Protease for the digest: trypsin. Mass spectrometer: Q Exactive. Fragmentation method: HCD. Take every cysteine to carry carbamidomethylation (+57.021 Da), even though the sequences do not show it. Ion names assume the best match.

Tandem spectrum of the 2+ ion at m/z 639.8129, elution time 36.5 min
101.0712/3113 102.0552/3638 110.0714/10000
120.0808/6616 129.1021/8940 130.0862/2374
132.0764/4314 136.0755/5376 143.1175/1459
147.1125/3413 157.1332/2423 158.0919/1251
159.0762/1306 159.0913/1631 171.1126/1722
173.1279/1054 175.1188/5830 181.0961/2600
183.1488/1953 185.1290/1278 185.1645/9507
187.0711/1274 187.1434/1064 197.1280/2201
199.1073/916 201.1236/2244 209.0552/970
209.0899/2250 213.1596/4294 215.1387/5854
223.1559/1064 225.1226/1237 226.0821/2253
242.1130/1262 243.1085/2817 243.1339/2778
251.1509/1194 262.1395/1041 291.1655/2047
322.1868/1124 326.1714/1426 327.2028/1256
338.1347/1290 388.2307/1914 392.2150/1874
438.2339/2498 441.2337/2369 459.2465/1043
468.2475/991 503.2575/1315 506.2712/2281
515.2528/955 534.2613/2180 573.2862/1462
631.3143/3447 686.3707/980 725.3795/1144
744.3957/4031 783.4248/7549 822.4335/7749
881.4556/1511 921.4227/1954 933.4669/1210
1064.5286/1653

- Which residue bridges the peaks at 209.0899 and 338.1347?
  The interval measures 129.0448 and matches glutamate (E), residue mass 129.0426.

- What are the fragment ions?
  y1 175.1188, y2 322.1868, y3 459.2465, y4 573.2862, y5 686.3707, y6 783.4248, y6(2+) 392.2150, b2 209.0899, b3 338.1347, y1-NH3 158.0919, y3-H2O 441.2337, a2 181.0961, imm(Q) 101.0712, imm(E) 102.0552, imm(H) 110.0714, imm(F) 120.0808

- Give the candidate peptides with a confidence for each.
  1. (-17.03)-QPEGTPLNHFR (almost certain)
Looks chimeric with: IVNQPSSLFGSK, charge 2, m/z 638.85; its peaks: y1 147.1125, b2 213.1596, y3 291.1655, b3 327.2028, y4 438.2339, y7 725.3795, y8 822.4335, y10 1064.5286